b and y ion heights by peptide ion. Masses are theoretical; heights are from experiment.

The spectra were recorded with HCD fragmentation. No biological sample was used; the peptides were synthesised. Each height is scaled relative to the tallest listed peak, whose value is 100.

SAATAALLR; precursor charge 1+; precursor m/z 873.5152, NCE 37
159.076 21 b2+
175.119 100 y1+
230.114 27 b3+
288.203 14 y2+
331.161 29 b4+
401.287 10 y3+
402.198 40 b5+
472.324 9 y4+
473.235 55 b6+
543.361 11 y5+
586.320 12 b7+
644.409 5 y6+
699.404 3 b8+
715.446 3 y7+
786.483 2 y8+

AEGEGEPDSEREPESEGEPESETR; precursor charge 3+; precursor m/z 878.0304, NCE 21
201.087 8 b2+
359.672 4 y6++
387.151 12 b4+
573.215 24 b6+
673.789 8 y12++
718.337 20 y6+
756.808 4 b14++
864.845 8 b16++
904.401 8 y8+
924.398 4 y16++
957.877 20 b18++
1030.438 100 y18++
1094.959 4 y19++
1123.470 24 y20++
1216.502 16 y22++

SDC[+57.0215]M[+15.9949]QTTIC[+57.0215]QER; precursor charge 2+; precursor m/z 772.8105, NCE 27
175.119 13 y1+
203.066 3 b2+
304.162 14 y2+
363.097 22 b3+
432.220 22 y3+
510.132 14 b4+
591.766 6 y9++
592.251 100 y4+
638.191 12 b5+
671.781 32 y10++
705.335 38 y5+
729.294 2 y11++
739.239 11 b6+
806.383 61 y6+
840.286 4 b7+
907.430 62 y7+
953.370 5 b8+
1035.489 39 y8+
1182.524 13 y9+

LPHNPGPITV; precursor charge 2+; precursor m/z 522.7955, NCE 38
110.071 17 imm H
118.086 26 y1+
211.144 10 b2+
219.134 72 y2+
308.664 25 b6++
348.203 17 b3+
357.190 9 b7++
462.246 100 b4+
559.299 3 b5+
583.345 5 y6+
616.320 65 b6+
713.373 10 b7+
826.457 13 b8+

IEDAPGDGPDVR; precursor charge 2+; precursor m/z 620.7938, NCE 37
175.119 14 y1+
243.134 28 b2+
274.187 100 y2+
358.161 48 b3+
406.698 17 y8++
429.198 2 b4+
486.267 3 y4+
543.289 80 y5+
658.315 7 y6+
715.337 20 y7+
812.390 76 y8+
883.427 19 y9+
998.454 19 y10+
1127.496 5 y11+

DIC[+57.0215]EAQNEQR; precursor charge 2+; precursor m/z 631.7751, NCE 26
175.119 7 y1+
229.118 19 b2+
303.178 11 y2+
389.149 21 b3+
432.220 8 y3+
517.720 100 y8++
546.263 22 y4+
574.262 2 y9++
589.229 8 b5+
674.322 23 y5+
717.287 2 b6+
745.359 35 y6+
831.330 1 b7+
874.401 27 y7+
960.373 2 b8+
1034.432 28 y8+

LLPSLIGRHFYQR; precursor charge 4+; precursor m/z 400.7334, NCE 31
175.119 9 y1+
227.175 8 b2+
303.178 2 y2+
375.688 1 y5++
426.235 1 y10+++
458.586 11 y11+++
466.241 4 y3+
482.249 16 y7++
538.791 27 y8++
595.333 35 y9++
613.309 4 y4+
638.849 100 y10++
687.375 3 y11++
750.368 5 y5+

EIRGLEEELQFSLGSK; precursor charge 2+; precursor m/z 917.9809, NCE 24
147.113 7 y1+
234.145 8 y2+
291.166 25 y3+
399.235 4 b3+
404.250 8 y4+
491.282 14 y5+
599.309 2 b10++
638.351 13 y6+
672.843 3 b11++
698.383 13 b6+
716.359 2 b12++
766.409 7 y7+
796.918 3 y14++
827.426 4 b7+
844.928 7 b15++
853.460 100 y15++
879.493 7 y8+
956.468 11 b8+
1008.536 4 y9+
1069.552 8 b9+
1137.579 4 y10+
1197.611 13 b10+
1266.621 2 y11+
1344.679 11 b11+
1431.711 2 b12+
1436.727 3 y13+
1544.796 10 b13+
1601.817 3 b14+
1688.849 3 b15+

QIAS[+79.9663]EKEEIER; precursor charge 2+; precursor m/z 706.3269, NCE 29
175.119 80 y1+
242.150 35 b2+
304.162 21 y2+
313.187 15 b3+
402.217 9 y6++
417.246 34 y3+
466.738 10 y7++
546.288 56 y4+
550.237 18 y8++
585.756 8 y9++
642.298 12 y10++
675.331 100 y5+
803.426 82 y6+
932.468 49 y7+
1099.467 22 y8+
1170.504 25 y9+

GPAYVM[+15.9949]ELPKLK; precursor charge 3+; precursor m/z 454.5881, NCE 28
147.113 11 y1+
155.081 62 b2+
226.119 26 b3+
243.176 8 y4++
260.197 12 y2+
299.718 3 y5++
388.292 4 y3+
389.182 7 b4+
437.757 25 y7++
485.345 100 y4+
487.291 59 y8++
488.250 7 b5+
568.823 47 y9++
598.429 13 y5+
604.341 78 y10++
635.286 5 b6+
652.868 2 y11++
727.471 19 y6+
764.328 12 b7+
874.507 21 y7+
877.412 1 b8+
973.575 8 y8+

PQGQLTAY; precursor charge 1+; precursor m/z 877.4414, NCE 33
182.081 3 y1+
226.119 67 b2+
253.118 5 y2+
283.140 37 b3+
354.166 4 y3+
411.199 100 b4+
524.283 35 b5+
625.330 9 b6+
696.367 13 b7+

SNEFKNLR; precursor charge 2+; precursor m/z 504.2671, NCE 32
175.119 30 y1+
202.082 68 b2+
265.674 2 y4++
288.203 13 y2+
331.125 37 b3+
339.208 12 y5++
402.246 69 y3+
403.730 12 y6++
460.751 25 y7++
478.193 3 b4+
530.341 73 y4+
677.409 100 y5+
720.331 3 b6+
806.452 60 y6+
833.415 1 b7+
920.495 3 y7+

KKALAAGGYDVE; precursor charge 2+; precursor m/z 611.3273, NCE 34
148.060 91 y1+
247.129 49 y2+
257.197 18 b2+
328.234 9 b3+
349.221 4 b8++
362.156 2 y3+
430.753 5 b9++
441.318 18 b4+
488.267 100 b10++
512.355 27 b5+
537.801 15 b11++
583.393 24 b6+
640.414 9 b7+
697.436 18 b8+
710.299 2 y7+
860.499 15 b9+
975.526 85 b10+
1074.594 11 b11+

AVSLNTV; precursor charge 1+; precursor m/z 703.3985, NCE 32
118.086 1 y1+
171.113 51 b2+
219.134 17 y2+
258.145 100 b3+
333.177 17 y3+
371.229 6 b4+
446.261 2 y4+
485.272 12 b5+
533.293 4 y5+
586.320 11 b6+